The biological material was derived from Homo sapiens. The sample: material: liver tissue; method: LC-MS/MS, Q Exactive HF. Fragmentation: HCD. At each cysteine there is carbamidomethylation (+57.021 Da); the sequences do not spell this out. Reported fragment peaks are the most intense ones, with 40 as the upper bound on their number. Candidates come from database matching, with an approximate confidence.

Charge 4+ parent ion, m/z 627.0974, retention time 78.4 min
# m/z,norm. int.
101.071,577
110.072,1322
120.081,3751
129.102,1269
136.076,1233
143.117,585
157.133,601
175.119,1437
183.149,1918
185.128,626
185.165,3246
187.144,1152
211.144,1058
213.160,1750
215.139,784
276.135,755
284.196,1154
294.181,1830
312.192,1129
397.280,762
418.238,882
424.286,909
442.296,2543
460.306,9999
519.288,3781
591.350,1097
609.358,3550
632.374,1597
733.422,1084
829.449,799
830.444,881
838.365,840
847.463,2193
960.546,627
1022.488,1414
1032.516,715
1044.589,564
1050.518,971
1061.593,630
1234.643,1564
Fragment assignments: y1+ = 175.119 | y4+ = 418.238 | y5+ = 519.288 | y6+ = 632.374 | y7+ = 733.422 | y8+ = 847.463 | y9+ = 960.546 | y10+ = 1061.593 | b2+ = 213.160 | b4+ = 397.280 | b10+ = 1050.518 | b12+ = 1234.643 | b8-H2O+ = 830.444 | b10-H2O+ = 1032.516 | a2+ = 185.165 | int VIA = 284.196 | int PIT-H2O = 294.181 | int PIT = 312.192 | imm(H) = 110.072
Top hit: LVIAEHANDSLAPITLNTITAATR, probability 0.98
Precursor mass error: +0.3 ppm | Share of listed intensity explained: 43% | Taxon: Homo sapiens